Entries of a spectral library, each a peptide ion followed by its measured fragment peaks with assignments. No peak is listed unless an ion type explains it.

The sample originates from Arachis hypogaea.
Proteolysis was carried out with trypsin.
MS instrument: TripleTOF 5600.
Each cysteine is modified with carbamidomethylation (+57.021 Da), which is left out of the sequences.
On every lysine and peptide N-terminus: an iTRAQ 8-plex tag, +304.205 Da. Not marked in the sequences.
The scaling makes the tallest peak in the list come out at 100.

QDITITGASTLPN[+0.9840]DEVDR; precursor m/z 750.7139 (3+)
• '175.119' '46' (y1)
• '273.124' '17' (y2-NH3)
• '305.214' '13' (tag ion)
• '433.270' '26' (b1)
• '518.251' '23' (y4)
• '548.305' '73' (b2)
• '661.371' '29' (b3)
• '731.281' '9' (y6-NH3)
• '744.421' '49' (b4-H2O)
• '748.308' '34' (y6)
• '762.437' '37' (b4)
• '827.343' '34' (y7-H2O)
• '845.362' '100' (y7)
• '857.495' '17' (b5-H2O)
• '875.510' '24' (b5)
• '958.454' '10' (y8)
• '958.537' '15' (b6-H2O)
• '1015.570' '15' (b7-H2O)
• '1033.571' '16' (b7)
• '1059.475' '16' (y9)
• '1104.600' '12' (b8)
• '1274.603' '11' (y12)
P(correct): 90%

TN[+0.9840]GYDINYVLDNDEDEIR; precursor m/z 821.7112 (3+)
• '136.078' '58' (immonium Y)
• '175.122' '15' (y1)
• '288.206' '18' (y2)
• '343.160' '4' (DIN internal)
• '406.258' '16' (b1)
• '417.242' '12' (y3)
• '521.284' '24' (b2)
• '532.280' '7' (y4)
• '578.297' '7' (b3)
• '661.310' '16' (y5)
• '776.330' '5' (y6)
• '856.398' '5' (b5)
• '873.341' '4' (y7-NH3)
• '890.400' '18' (y7)
• '969.479' '4' (b6)
• '988.368' '5' (y8-NH3)
• '1005.408' '42' (y8)
• '1065.521' '4' (b7-H2O)
• '1083.542' '24' (b7)
• '1100.488' '9' (y9-H2O)
• '1118.488' '100' (y9)
• '1217.552' '18' (y10)
• '1246.600' '11' (b8)
• '1345.656' '6' (b9)
• '1380.621' '5' (y11)
P(correct): 99%